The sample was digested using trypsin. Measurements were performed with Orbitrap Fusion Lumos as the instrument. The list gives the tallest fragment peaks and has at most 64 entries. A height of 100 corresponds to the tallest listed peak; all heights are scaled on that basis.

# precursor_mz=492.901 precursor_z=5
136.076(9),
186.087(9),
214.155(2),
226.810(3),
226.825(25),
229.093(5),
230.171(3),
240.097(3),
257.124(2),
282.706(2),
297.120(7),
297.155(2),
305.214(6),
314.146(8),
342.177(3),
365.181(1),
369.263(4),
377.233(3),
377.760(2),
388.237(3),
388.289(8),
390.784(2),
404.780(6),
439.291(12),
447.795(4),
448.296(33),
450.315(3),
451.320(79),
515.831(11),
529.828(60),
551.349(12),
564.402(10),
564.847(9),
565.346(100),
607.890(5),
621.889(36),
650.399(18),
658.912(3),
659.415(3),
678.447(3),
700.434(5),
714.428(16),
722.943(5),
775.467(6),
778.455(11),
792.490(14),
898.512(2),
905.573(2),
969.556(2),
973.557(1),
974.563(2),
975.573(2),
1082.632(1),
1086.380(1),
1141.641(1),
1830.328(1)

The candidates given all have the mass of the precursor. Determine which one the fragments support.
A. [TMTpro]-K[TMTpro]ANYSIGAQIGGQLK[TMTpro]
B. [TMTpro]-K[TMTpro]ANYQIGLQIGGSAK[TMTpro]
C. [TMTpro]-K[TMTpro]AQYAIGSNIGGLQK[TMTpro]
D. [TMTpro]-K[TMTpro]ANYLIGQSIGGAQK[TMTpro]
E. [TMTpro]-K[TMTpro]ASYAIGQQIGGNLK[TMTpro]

Answer: E, [TMTpro]-K[TMTpro]ASYAIGQQIGGNLK[TMTpro]. Matched ions (b and y): 5 for A, 3 for B, 4 for C, 3 for D and 15 for E.

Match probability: 99%
Ion assignments: 136.076 imm Y | 186.087 int(GQ) | 229.093 int(GGN) | 257.124 int(QQ) | 282.706 y_2++ | 305.214 cleaved tag | 314.146 int(GQQ) | 342.177 int(IGGN) | 369.263 b_1++ | 388.237 y_5-NH3++ | 404.780 b_2++ | 439.291 b_3-H2O++ | 448.296 b_3++ | 451.320 y_1 | 529.828 b_4++ | 564.402 y_2 | 565.346 b_5++ | 621.889 b_6++ | 650.399 b_7++ | 678.447 y_3 | 714.428 b_8++ | 775.467 y_5-NH3 | 778.455 b_9++ | 792.490 y_5 | 905.573 y_6